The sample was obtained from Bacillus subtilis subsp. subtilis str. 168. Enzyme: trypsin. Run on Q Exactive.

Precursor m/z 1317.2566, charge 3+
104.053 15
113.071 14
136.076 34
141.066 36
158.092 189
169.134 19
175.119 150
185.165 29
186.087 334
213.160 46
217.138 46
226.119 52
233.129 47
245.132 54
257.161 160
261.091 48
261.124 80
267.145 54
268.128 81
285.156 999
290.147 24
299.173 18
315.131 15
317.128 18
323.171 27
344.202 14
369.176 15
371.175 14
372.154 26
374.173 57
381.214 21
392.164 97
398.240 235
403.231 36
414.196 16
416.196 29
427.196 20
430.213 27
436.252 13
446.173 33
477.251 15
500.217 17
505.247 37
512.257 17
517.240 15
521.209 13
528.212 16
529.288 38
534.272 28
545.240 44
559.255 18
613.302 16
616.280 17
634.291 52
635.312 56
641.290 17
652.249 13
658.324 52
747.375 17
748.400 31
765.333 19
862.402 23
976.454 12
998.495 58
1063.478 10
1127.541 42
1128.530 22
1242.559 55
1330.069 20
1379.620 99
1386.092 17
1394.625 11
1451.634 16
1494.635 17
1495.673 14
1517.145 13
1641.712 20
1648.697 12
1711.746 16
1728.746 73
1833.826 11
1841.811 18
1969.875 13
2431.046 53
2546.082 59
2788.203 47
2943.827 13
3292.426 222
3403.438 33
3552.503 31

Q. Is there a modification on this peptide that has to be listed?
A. Negative.

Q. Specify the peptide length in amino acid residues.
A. Length: 33 residues.

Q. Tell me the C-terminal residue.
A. R = arginine.

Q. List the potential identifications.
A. NAVIMEPYMIEIDNSMEQLSFDHDESYLTMLDR (high, 99%)

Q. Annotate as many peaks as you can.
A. 285.156 b3, 186.087 b2, 398.240 b4, 3292.426 y27, 158.092 a2, 257.161 a3, 175.119 y1, 1379.620 y11, 392.164 internal-PYM, 268.128 b3-NH3, 261.124 internal-PY, 1728.746 y14, 2546.082 y21, 998.495 y8, 374.173 internal-IME, 635.312 y5, 1242.559 y10, 245.132 internal-IM, 267.145 b3-H2O, 2431.046 y20, 658.324 b6, 634.291 internal-PYMIE, 261.091 internal-ME, 2788.203 y23, 233.129 internal-PY-CO, 217.138 internal-IM-CO, 213.160 internal-VI, 1127.541 y9, 529.288 b5, 505.247 internal-PYMI, 403.231 y3, 136.076 imm(Y), 3403.438 y28-H2O, 748.400 y6, 3552.503 y29, 185.165 internal-VI-CO, 534.272 y4, 290.147 y2, 381.214 b4-NH3, 1330.069 y22++, 1641.712 y13, 1841.811 y15, 1494.635 y12, 641.290 b6-NH3, 747.375 internal-PYMIEI, 512.257 b5-NH3, 1386.092 y23-NH3++, 1711.746 y14-NH3, 104.053 imm(M), 517.240 y4-NH3, 344.202 internal-VIM, 521.209 internal-MEPY, 1969.875 y16, 976.454 y16-H2O++, 1833.826 b16-H2O, 1394.625 y23++

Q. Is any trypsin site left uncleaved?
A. Zero missed sites.